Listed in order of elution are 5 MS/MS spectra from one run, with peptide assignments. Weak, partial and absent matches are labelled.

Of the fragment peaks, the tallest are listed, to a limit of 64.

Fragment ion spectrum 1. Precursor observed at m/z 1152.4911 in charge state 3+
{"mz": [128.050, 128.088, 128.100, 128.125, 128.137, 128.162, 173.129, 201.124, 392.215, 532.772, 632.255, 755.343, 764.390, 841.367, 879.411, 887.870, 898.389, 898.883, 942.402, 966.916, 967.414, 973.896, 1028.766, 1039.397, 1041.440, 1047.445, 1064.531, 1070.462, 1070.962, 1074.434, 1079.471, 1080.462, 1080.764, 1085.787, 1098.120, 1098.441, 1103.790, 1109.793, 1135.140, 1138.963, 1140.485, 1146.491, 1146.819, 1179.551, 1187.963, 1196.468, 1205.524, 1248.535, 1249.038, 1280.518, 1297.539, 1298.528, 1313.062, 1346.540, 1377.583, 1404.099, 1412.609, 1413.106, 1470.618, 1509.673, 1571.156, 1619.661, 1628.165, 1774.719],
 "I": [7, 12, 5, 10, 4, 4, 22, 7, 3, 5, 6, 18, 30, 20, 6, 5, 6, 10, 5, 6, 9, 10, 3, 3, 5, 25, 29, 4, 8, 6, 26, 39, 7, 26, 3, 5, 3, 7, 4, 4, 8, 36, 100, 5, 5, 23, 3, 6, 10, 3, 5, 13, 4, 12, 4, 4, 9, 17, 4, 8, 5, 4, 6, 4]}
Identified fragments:
392.215 y4
764.390 y7 +SRE
879.411 y8 +D
1064.531 y10 +GK
532.772 y10++
1179.551 y11 +D
1509.673 y14 +SNE
755.343 y14++
841.367 y16++ +GD
898.389 y17++ +N
966.916 y18++ +H
1079.471 y20++ +PQ
1248.535 y23++ +SNH
1313.062 y24++ +E
1377.583 y25++ +Q(deam)
1413.106 y26++ +A
1470.618 y27++ +D
1571.156 y30++ +GGS
1628.165 y31++ +N
1085.787 y31+++
201.124 b2 +SL
1298.528 b13
1774.719 b17
887.870 b17++
973.896 b19++ +GD
1074.434 b21++ +SN
1138.963 b22++ +E
1196.468 b23++ +D
1346.540 b26++ +GKD
1070.462 y20-H2O++
1070.962 y20-NH3++
1404.099 y26-H2O++
1619.661 y31-NH3++
1280.518 b13-H2O
1187.963 b23-NH3++
173.129 a2
1146.491 p-H2O+++
1146.819 p-NH3+++
898.883 y17++ isotope
967.414 y18++ isotope
1249.038 y23++ isotope
Putative IDs: {"SLNGGSDAQ(deam)ESNHPQHNGDSNEDGKDSREASSK": 0.60, "SLNGGSDAQESN(deam)HPQHNGDSNEDGKDSREASSK": 0.20, "SLN(deam)GGSDAQESNHPQHNGDSNEDGKDSREASSK": 0.10}
Organism: Mus musculus

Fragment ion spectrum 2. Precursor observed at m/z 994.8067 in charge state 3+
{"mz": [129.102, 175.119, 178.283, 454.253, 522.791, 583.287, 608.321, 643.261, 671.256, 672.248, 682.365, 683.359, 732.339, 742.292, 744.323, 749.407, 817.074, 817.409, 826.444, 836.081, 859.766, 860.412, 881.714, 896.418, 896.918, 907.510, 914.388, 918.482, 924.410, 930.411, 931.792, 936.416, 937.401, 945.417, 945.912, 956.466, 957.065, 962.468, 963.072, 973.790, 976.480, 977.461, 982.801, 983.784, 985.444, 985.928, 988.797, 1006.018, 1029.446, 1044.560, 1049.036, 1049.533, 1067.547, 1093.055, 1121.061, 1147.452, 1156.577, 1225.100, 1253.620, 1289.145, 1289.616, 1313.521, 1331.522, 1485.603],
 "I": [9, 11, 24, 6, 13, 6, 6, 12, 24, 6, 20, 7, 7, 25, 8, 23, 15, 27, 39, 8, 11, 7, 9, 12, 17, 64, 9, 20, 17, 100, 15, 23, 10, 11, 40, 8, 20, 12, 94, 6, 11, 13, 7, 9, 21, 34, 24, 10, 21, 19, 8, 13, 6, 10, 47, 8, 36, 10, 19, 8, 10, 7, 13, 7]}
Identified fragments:
175.119 y1 +R
682.365 y6
907.510 y8 +PK
454.253 y8++
1044.560 y9 +H
522.791 y9++
749.407 y13++
826.444 y15++ +PG
918.482 y17++ +PS
1049.036 y20++ +SSS
1121.061 y22++ +GS
1156.577 y23++ +A
1225.100 y24++ +H
1253.620 y25++ +G
1289.145 y26++ +A
671.256 b7
742.292 b8 +A
1147.452 b13
1331.522 b15 +PS
1485.603 b17 +PG
1313.521 b15-H2O
1029.446 b22-H2O++
643.261 a7
988.797 p-H2O+++
608.321 PGPPMK internal
1049.533 y20++ isotope
Putative IDs: {"SCSQAGHAGSSSSPSPGPPMKHPKPSVHSR": 0.90}
Theoretical neutral mass: 2981.3985 Da
Precursor error: -0.1 ppm
Bonds covered: 13 of 29
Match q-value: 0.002
Organism: Mus musculus

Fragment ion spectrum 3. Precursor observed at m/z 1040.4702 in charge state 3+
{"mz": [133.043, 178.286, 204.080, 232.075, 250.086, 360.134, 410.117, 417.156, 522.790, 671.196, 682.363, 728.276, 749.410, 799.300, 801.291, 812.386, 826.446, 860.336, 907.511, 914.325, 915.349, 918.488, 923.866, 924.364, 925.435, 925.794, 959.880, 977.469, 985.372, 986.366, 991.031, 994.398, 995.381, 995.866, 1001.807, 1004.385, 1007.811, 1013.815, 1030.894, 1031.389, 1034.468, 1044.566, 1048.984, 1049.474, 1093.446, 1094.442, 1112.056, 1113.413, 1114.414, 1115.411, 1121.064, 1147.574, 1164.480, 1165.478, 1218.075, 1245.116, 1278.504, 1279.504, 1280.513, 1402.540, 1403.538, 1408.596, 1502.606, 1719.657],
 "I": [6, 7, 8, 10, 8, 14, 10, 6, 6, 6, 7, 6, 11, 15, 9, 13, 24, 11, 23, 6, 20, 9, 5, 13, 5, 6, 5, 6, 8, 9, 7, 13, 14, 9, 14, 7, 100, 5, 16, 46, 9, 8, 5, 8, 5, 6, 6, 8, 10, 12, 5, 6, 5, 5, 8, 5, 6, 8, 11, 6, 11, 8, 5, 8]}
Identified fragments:
682.363 y6
907.511 y8 +PK
1044.566 y9 +H
522.790 y9++
749.410 y13++
826.446 y15++ +PG
918.488 y17++ +PS
728.276 b7
799.300 b8 +A
1719.657 b18
860.336 b18++
1112.056 y22-H3PO4++
1147.574 y23-H3PO4++
1007.811 p-H3PO4+++
1034.468 p-H2O+++
133.043 C(cam) immonium
Putative IDs: {"SC(cam)SQAGHAGSSSS(ph)PSPGPPMKHPKPSVHSR": 0.45, "SC(cam)SQAGHAGS(ph)SSSPSPGPPMKHPKPSVHSR": 0.15, "SC(cam)SQAGHAGSS(ph)SSPSPGPPMKHPKPSVHSR": 0.10, "SC(cam)SQAGHAGSSS(ph)SPSPGPPMKHPKPSVHSR": 0.10}

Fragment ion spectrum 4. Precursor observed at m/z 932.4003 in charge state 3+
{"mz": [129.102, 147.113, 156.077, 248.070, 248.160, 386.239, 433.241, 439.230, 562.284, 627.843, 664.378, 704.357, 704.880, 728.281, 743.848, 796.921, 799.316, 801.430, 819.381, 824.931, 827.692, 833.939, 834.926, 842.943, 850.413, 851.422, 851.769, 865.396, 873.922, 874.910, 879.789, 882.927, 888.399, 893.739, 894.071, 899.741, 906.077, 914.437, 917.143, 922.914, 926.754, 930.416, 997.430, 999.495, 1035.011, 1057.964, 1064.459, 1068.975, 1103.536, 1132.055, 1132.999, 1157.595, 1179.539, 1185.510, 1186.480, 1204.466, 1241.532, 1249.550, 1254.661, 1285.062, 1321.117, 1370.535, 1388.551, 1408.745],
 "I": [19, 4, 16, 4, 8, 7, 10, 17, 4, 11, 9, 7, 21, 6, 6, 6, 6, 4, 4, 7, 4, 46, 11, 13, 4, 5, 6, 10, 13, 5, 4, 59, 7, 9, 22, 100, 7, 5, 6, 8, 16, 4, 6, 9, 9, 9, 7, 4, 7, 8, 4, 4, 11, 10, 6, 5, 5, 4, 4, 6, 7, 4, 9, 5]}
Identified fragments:
147.113 y1 +K
248.160 y2 +T
433.241 y4 +GQ
562.284 y5 +E
704.357 y7 +AA
819.381 y8 +D
743.848 y15++
865.396 y18++ +GAD
129.102 y1-H2O
930.416 y9-H2O
1064.459 y22-H3PO4++
1185.510 y25-H3PO4++
1249.550 y26-H3PO4++
1285.062 y27-H3PO4++
997.430 b21-H3PO4++
1132.999 b24-H3PO4++
899.741 p-H3PO4+++
Putative IDs: {"KAQGGQAS(ph)EEGADRNGGPGEDAAEGQTK": 0.80}

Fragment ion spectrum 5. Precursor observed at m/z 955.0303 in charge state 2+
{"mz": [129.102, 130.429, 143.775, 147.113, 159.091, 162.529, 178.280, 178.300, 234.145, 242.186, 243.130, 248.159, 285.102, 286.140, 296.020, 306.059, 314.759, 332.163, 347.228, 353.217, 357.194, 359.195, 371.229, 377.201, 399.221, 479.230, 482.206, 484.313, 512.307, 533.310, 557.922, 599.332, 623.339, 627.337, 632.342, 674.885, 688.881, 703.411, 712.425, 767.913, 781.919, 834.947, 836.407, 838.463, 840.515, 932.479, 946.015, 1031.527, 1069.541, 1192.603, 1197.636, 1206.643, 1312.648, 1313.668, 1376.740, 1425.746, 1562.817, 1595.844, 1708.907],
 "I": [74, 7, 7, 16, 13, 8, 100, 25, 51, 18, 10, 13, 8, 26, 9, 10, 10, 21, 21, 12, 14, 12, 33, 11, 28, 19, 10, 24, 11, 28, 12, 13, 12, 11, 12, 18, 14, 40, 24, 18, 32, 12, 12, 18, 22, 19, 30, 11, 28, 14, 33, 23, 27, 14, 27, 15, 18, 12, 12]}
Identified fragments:
147.113 y1 +K
234.145 y2 +S
347.228 y3 +I
533.310 y4 +W
703.411 y6 +GI
932.479 y8 +NN(deam)
1069.541 y9 +H
1197.636 y10 +K
1312.648 y11 +D
1425.746 y12 +L
242.186 b2 +IK
371.229 b3 +E
484.313 b4 +I
712.425 b6 +LD
840.515 b7 +K
1206.643 b10 +HNN(deam)
632.342 b11++ +G
1376.740 b12 +I
688.881 b12++
1562.817 b13 +W
781.919 b13++
838.463 b14++ +I
129.102 y1-H2O
353.217 b3-H2O
623.339 b11-H2O++
946.015 p-H2O++
286.140 N(deam)GI internal
357.194 GIW internal
159.091 W immonium
Putative IDs: {"IKEILDKHNN(deam)GIWISK": 0.98}
Theoretical neutral mass: 1908.0469 Da
Precursor error: -0.4 ppm
Bonds covered: 13 of 15
Organism: Mus musculus

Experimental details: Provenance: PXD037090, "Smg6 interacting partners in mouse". Taxonomy: Mus musculus. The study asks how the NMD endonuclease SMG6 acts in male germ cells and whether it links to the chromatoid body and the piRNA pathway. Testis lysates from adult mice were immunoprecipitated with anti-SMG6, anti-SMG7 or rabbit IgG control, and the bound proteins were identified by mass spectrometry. Enzymatic digestion was performed using trypsin. The fragmentation method was HCD, and the measurements were made on LTQ Orbitrap Elite.